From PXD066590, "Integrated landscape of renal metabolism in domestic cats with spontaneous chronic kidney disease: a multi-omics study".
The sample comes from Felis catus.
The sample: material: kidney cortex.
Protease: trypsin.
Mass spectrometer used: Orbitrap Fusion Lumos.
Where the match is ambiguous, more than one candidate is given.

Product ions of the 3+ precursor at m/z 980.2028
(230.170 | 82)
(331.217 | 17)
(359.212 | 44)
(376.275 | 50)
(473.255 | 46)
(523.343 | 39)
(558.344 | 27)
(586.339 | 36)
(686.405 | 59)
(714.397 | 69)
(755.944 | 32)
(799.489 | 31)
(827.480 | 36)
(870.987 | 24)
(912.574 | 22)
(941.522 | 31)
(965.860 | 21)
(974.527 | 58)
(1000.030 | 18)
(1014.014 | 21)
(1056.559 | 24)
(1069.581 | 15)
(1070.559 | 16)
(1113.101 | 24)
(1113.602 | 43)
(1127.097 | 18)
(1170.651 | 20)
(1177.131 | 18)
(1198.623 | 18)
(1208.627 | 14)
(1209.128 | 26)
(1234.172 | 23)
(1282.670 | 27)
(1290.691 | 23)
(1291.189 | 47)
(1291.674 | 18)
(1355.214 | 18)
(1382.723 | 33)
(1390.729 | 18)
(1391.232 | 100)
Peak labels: 230.170 whole tag | 331.217 a1 | 359.212 b1 | 376.275 y1 | 473.255 b2 | 523.343 y2 | 558.344 a3 | 586.339 b3 | 686.405 y3 | 714.397 b4 | 755.944 y10^2 | 799.489 y4 | 827.480 b5 | 870.987 y12^2 | 912.574 y5 | 941.522 b6 | 974.527 precursor-NH3^3 | 1014.014 b15^2 | 1056.559 y15^2 | 1069.581 b7 | 1070.559 b16^2 | 1113.101 y16^2 | 1113.602 y16^2 isotope | 1127.097 b17^2 | 1170.651 y7 | 1177.131 y17^2 | 1198.623 b8 | 1208.627 b18^2 | 1209.128 b18^2 isotope | 1290.691 y19^2 | 1291.189 y19^2 isotope
Interpretation: [+229.1629]-ENLQLNQETEAIREELLYFK[+229.1629]
Posterior probability: 99%
Modified residues: a TMT 6/10/11-plex tag on the N-terminus and a TMT 6/10/11-plex tag on K20
Monoisotopic mass: 2937.5853 Da
Precursor mass error: +0.4 ppm
Matched intensity: 79%
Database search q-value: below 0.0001
Precursor neutral mass: 2937.587 Da